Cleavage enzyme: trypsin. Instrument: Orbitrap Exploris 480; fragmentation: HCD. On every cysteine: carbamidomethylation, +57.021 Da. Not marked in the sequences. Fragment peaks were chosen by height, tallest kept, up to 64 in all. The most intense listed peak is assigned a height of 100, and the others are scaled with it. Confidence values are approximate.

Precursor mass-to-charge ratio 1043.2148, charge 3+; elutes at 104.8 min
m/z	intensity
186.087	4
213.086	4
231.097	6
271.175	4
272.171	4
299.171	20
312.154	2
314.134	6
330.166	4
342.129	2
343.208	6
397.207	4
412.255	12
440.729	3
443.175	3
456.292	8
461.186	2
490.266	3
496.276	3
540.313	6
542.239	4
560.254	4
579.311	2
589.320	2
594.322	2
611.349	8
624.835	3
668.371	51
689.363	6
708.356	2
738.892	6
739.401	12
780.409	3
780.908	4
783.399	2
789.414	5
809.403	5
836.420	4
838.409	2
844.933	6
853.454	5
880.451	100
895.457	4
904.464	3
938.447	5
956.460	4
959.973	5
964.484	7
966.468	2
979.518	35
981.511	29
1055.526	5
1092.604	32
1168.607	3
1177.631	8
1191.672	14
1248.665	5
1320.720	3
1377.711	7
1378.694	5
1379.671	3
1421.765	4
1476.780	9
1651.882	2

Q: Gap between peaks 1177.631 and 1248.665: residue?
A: The separation is 71.034, consistent with alanine (A) at residue mass 71.037.

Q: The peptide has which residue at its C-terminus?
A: Arginine [R].

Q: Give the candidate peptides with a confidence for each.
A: NALIQAQNQPVAEVTETEVIVPDPDIAPR - 99%

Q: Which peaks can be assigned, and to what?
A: y8 = 880.451, y6 = 668.371, y9 = 979.518, y10 = 1092.604, b9 = 981.511, b3 = 299.171, y11 = 1191.672, b4 = 412.255, b14 = 1476.780, y4 = 456.292, b11 = 1177.631, b6 = 611.349, b9-NH3 = 964.484, b13 = 1377.711, internal TE = 231.097, b5 = 540.313, y3 = 343.208, b12 = 1248.665, b8 = 853.454, y2 = 272.171, internal EVT = 330.166, internal PVAE = 397.207, y13 = 1421.765, internal PD = 213.086, b2 = 186.087, b8-NH3 = 836.420, a3 = 271.175, y12 = 1320.720, y8(2+) = 440.729, y9(2+) = 490.266, internal PVAEV = 496.276, internal VPD = 312.154, internal TETE = 461.186, y7 = 783.399, b6-NH3 = 594.322

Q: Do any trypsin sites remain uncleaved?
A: None.

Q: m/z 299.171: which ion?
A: m/z 299.171 corresponds to b3, i.e. the first 3 residues (NAL), charge 1+.

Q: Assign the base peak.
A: The peak at m/z 880.451 belongs to y8, i.e. the last 8 residues (PDPDIAPR), charge 1+.

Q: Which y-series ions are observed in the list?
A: y2, y3, y4, y6, y7, y8, y9, y10, y11, y12 and y13.